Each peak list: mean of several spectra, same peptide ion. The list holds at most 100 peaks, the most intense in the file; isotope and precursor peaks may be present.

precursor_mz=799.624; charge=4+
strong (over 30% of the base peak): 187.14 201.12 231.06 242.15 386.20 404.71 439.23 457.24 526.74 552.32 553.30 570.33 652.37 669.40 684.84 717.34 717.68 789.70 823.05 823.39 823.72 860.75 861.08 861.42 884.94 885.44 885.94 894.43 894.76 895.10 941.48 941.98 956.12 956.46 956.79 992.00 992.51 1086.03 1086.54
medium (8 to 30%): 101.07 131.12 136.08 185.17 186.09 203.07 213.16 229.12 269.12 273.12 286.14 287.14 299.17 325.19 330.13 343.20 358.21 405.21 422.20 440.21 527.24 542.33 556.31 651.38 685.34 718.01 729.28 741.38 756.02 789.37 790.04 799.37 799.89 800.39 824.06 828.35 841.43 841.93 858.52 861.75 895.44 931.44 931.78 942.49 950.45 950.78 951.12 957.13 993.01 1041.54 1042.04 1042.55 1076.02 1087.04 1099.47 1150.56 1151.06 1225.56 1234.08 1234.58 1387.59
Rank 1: DDVGQTLTTDWVQWNRLDEDEQYRGR, probability 90%
Modifications: none; Molecular formula: C136H203N41O49; Theoretical neutral mass: 3194.4653 Da; Explained intensity: 46%; Cleavages seen: 10 of 25; Residues the ladder does not order: G4-Q5, W11-D18, E19-D20, E21-R26
Matched peaks: imm(Q) = 101.07 | imm(Y) = 136.08 | a2 = 203.07 | b2 = 231.06 | int GQT-H2O = 269.12 | int GQT = 287.14 | int QTL-H2O = 325.19 | b3 = 330.13 | int QTL = 343.20 | int VGQT = 386.20 | y6 2+ = 404.71 | y6 2+ isotope = 405.21 | y8 2+ = 526.74 | y8 2+ isotope = 527.24 | y16 3+ = 717.34 | y16 3+ isotope = 717.68 | y16 3+ 2nd isotope = 718.01 | y18 3+ = 789.37 | y18 3+ isotope = 789.70 | y18 3+ 2nd isotope = 790.04 | y19 3+ = 823.05 | y19 3+ isotope = 823.39 | y19 3+ 2nd isotope = 823.72 | y19 3+ 3rd isotope = 824.06 | y20 3+ = 860.75 | y20 3+ isotope = 861.08 | y20 3+ 2nd isotope = 861.42 | y20 3+ 3rd isotope = 861.75 | y21 3+ = 894.43 | y21 3+ isotope = 894.76 | y21 3+ 2nd isotope = 895.10 | y21 3+ 3rd isotope = 895.44 | b9 = 931.44 | y23 3+ = 956.12 | y23 3+ isotope = 956.46 | y23 3+ 2nd isotope = 956.79 | y23 3+ 3rd isotope = 957.13 | y19-NH3 2+ = 1225.56 | y19 2+ = 1234.08 | y19 2+ isotope = 1234.58

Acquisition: The sample was taken from Escherichia coli. Which fragmentation method? HCD.